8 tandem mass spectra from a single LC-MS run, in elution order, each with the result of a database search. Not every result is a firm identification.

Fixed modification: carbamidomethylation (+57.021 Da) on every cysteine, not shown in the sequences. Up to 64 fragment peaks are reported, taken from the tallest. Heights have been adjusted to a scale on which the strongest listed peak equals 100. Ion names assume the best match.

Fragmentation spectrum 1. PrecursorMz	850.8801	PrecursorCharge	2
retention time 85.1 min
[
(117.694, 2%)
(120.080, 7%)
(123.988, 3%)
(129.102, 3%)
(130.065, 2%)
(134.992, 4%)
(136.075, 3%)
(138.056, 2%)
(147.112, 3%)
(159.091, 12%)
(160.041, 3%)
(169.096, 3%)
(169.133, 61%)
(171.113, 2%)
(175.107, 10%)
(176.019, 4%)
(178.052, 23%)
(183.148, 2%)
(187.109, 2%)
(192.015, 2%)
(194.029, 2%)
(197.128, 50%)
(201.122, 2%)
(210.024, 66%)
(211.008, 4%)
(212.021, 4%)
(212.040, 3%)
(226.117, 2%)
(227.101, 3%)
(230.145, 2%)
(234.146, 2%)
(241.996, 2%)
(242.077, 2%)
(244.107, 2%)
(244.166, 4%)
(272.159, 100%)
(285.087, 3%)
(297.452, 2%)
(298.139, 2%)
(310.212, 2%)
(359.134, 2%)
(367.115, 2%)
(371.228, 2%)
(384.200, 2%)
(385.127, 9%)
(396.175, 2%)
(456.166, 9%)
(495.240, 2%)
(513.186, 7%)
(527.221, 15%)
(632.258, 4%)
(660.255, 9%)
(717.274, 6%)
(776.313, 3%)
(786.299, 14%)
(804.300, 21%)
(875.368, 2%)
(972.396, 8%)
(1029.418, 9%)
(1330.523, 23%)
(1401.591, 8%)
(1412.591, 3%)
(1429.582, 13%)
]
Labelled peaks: {"y2": 175.107, "y3": 272.159, "y4": 371.228, "b3": 385.127, "b4": 456.166, "b5": 513.186, "b6": 660.255, "b7": 717.274, "b8": 804.300, "b10": 972.396, "b11": 1029.418, "b13": 1330.523, "b14": 1429.582, "b3-H2O": 367.115, "b8-H2O": 786.299, "a6": 632.258, "a8": 776.313, "a14": 1401.591, "internal PA": 169.096, "internal VP-CO": 169.133, "internal VP": 197.128, "internal PAG": 226.117, "internal GW": 244.107, "internal GWD": 359.134, "internal PAGWD": 527.221, "imm(F)": 120.080, "imm(W)": 159.091}
Hits:
  SCHAGFGSPAGWDVPVG, 99%

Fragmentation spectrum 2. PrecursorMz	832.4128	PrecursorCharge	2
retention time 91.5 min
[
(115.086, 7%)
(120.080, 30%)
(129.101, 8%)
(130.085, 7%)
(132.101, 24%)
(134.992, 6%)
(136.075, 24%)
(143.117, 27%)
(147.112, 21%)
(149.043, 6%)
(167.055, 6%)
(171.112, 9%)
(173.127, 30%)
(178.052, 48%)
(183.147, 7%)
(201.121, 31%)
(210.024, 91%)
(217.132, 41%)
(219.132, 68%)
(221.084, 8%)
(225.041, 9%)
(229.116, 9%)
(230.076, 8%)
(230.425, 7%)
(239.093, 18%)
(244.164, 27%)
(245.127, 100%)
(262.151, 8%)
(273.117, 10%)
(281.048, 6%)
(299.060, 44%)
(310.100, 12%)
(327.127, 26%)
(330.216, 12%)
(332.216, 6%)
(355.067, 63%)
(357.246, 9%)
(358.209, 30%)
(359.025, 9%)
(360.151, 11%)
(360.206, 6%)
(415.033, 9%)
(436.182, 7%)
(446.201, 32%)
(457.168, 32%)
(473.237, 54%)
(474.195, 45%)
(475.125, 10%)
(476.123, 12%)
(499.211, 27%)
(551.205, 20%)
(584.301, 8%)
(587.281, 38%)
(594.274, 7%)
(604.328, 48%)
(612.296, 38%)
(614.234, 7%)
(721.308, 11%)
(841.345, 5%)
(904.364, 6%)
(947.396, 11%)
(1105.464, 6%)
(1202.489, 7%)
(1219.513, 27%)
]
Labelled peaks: {"y1": 132.101, "y2": 219.132, "y3": 332.216, "b2": 171.112, "b7": 721.308, "b9": 947.396, "b11": 1105.464, "b12": 1219.513, "y2-H2O": 201.121, "b12-NH3": 1202.489, "a2": 143.117, "a3": 244.164, "imm(Y)": 136.075}
Hits:
  AVTGYNDPETGNIISL, 99%

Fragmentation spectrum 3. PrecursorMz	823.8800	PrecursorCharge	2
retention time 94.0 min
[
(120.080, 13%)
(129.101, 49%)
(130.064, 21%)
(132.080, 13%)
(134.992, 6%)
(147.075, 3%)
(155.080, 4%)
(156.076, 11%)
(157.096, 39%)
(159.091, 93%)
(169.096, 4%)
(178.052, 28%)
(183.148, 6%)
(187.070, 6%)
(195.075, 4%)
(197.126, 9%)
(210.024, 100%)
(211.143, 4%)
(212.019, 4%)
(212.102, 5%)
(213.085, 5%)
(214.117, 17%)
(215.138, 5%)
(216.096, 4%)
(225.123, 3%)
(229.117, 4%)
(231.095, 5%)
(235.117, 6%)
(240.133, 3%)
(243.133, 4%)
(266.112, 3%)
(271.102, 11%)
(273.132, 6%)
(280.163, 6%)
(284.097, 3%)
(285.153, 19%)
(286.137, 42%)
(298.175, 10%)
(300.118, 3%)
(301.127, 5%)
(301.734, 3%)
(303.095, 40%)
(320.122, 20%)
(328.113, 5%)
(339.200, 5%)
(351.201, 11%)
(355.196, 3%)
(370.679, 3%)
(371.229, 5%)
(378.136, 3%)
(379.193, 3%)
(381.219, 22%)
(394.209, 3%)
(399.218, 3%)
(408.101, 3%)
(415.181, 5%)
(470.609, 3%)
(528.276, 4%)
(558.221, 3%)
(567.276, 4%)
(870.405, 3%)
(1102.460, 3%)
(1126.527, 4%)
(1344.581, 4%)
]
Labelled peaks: {"y2": 320.122, "b2": 157.096, "b3": 286.137, "b4": 399.218, "y10-NH3": 1102.460, "y12-NH3": 1344.581, "b6-H2O": 567.276, "a2": 129.101, "a4": 371.229, "internal PLS-H2O": 280.163, "internal PLS": 298.175, "internal GPLS": 355.196, "imm(W)": 159.091}
Hits:
  GVEIEGPLSTETNWD, 40%

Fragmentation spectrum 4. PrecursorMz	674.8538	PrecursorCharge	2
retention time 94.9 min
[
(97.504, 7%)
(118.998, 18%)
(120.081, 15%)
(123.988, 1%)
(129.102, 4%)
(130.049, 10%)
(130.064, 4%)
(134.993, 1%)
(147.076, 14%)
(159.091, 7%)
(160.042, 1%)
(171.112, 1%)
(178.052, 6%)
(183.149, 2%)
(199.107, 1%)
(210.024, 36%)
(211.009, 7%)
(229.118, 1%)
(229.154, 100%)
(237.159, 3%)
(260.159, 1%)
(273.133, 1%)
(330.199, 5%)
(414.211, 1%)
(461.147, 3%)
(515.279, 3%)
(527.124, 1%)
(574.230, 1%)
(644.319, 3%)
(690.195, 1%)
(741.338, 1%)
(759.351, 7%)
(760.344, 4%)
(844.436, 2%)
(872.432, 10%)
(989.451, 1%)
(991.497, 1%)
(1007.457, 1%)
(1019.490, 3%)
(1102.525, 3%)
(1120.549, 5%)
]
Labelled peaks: {"y2": 229.154, "y3": 330.199, "b5": 515.279, "b6": 644.319, "b7": 759.351, "b8": 872.432, "b9": 1019.490, "b10": 1120.549, "b7-H2O": 741.338, "b10-H2O": 1102.525, "a8": 844.436, "a9": 991.497, "internal GL": 171.112, "internal TP": 199.107, "internal DI": 229.118, "internal SEED": 461.147, "imm(F)": 120.081}
Hits:
  KGLSEEDIFTPL, 99%

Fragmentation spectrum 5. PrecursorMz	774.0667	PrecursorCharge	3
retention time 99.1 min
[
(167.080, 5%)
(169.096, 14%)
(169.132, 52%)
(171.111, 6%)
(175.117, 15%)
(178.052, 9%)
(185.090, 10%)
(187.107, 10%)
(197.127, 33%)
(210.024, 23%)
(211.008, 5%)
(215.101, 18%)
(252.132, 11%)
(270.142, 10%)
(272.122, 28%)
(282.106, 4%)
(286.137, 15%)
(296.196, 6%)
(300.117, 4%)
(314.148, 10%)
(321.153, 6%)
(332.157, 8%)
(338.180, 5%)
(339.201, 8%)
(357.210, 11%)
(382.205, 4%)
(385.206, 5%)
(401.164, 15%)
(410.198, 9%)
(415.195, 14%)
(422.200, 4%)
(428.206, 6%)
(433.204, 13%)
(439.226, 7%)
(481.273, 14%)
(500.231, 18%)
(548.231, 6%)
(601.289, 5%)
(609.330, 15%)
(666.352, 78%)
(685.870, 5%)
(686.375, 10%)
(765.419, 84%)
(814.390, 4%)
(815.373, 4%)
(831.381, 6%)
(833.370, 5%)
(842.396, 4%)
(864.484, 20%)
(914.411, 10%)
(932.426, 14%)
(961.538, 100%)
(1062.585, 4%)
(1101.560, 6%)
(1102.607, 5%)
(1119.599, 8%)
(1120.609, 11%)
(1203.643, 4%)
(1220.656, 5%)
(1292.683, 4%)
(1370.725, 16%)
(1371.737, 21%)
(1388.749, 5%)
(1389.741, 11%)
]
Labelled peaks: {"y1": 175.117, "y2": 338.180, "y3": 439.226, "y5": 609.330, "y6": 666.352, "y7": 765.419, "y8": 864.484, "y9": 961.538, "y9^2+": 481.273, "y10": 1062.585, "y11": 1119.599, "y12": 1220.656, "y14": 1388.749, "b2": 215.101, "b3": 272.122, "b4": 385.206, "b5": 500.231, "b8": 831.381, "b9": 932.426, "y2-NH3": 321.153, "y3-NH3": 422.200, "y14-H2O": 1370.725, "y14-H2O^2+": 685.870, "b9-H2O": 914.411, "a2": 187.107, "a4": 357.210, "internal PS-H2O": 167.080, "internal PA": 169.096, "internal PV-CO": 169.132, "internal GL": 171.111, "internal PS": 185.090, "internal PV": 197.127, "internal TPA-H2O": 252.132, "internal TPA": 270.142, "internal DPS-H2O": 282.106, "internal DGL": 286.137, "internal PVV": 296.196, "internal DPS": 300.117, "internal PSF-H2O": 314.148, "internal PSF": 332.157, "internal DGLD": 401.164, "internal PSFT": 433.204, "internal PSFTPA": 601.289, "y11 isotope": 1120.609, "y14-H2O isotope": 1371.737}
Hits:
  VDGLDPSFTPATGTPVVGGLTYR, 99%

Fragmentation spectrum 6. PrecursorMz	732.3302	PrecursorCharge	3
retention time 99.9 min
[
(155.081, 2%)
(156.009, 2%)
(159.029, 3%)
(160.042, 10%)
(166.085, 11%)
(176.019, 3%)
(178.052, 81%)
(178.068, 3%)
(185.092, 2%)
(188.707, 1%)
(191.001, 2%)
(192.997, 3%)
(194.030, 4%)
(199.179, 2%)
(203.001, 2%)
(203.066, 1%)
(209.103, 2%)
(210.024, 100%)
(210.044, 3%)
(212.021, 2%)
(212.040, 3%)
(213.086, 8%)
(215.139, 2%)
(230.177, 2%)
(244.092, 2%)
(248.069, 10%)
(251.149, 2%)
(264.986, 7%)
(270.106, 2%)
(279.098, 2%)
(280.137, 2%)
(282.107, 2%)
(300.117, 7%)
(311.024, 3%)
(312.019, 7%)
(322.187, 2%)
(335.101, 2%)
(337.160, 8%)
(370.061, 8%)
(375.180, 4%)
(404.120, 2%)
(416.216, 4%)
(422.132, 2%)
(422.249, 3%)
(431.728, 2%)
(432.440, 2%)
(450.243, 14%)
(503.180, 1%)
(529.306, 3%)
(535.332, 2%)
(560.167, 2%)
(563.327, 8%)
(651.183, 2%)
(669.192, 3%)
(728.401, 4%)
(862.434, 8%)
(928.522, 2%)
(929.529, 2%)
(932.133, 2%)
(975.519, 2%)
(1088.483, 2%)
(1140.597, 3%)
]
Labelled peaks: {"y1": 166.085, "y4": 529.306, "y7": 728.401, "y9": 928.522, "y11": 1140.597, "b2": 248.069, "b3": 335.101, "b4": 422.132, "b6": 669.192, "b4-H2O": 404.120, "b6-H2O": 651.183}
Hits:
  SCSSSCVATDPDSIGAAHLIF, 90%

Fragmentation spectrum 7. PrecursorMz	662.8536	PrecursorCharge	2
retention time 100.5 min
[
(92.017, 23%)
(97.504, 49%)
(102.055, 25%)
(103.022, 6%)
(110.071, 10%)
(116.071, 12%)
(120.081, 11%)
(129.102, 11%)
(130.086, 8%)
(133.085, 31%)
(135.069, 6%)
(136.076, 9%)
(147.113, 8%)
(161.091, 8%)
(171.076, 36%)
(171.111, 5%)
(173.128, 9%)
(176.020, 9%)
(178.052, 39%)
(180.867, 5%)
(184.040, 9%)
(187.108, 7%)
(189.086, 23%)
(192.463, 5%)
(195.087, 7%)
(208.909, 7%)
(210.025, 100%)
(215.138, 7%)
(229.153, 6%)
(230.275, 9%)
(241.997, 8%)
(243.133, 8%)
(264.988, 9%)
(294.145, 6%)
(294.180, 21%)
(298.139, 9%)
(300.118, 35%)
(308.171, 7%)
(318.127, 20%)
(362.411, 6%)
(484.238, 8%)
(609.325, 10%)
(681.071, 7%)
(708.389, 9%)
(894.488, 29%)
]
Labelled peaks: {"y1": 147.113, "y2": 294.180, "y5": 609.325, "y6": 708.389, "y8": 894.488, "b2": 189.086, "b3": 318.127, "y1-H2O": 129.102, "y1-NH3": 130.086, "b2-H2O": 171.076, "b3-H2O": 300.118, "a2": 161.091, "imm(E)": 102.055, "imm(F)": 120.081}
Hits:
  STELSVVESVFK, 99%

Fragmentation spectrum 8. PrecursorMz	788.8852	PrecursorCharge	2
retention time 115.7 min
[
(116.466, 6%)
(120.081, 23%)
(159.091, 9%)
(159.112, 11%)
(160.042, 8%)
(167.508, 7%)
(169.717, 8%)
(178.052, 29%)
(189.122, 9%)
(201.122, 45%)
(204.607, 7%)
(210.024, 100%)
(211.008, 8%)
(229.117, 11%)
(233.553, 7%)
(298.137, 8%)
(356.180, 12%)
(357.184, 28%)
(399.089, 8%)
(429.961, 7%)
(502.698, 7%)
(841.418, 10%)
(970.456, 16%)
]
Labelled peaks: {"y2": 189.122, "b2": 229.117, "b7": 841.418, "b8": 970.456, "a2": 201.122, "imm(F)": 120.081}
Hits:
  DLNTFLHEPFSSVA, 80%

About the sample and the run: Organism(s): Homo sapiens. Sample details: run type: pooled QC. Proteins were proteolysed with trypsin. The mass spectrometer used was Q Exactive Plus, with HCD as the fragmentation method.